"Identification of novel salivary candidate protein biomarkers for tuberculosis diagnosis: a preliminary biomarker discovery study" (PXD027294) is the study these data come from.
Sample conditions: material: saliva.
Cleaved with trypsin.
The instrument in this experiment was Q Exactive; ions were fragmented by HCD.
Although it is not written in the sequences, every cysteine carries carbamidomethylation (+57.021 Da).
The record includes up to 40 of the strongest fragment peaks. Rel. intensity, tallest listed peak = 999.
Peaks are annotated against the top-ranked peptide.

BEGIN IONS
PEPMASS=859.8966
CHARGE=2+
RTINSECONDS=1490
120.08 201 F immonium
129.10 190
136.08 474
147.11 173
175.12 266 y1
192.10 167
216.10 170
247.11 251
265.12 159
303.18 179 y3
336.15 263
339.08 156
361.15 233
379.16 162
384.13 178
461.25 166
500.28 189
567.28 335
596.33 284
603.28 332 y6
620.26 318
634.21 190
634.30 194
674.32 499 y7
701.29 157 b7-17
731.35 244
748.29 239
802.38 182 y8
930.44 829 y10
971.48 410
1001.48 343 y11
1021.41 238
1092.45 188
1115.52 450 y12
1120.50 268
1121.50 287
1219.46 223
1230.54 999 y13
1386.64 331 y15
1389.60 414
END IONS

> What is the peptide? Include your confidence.
FGQGVDNAAGQAGNEAGR - confident, 99%

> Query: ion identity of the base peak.
m/z 1230.54 is identified as y13, representing the last 13 residues (DNAAGQAGNEAGR), charge 1+.

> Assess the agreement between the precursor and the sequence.
The calculated m/z equals 859.8957; accordingly, the error equals +1.1 ppm.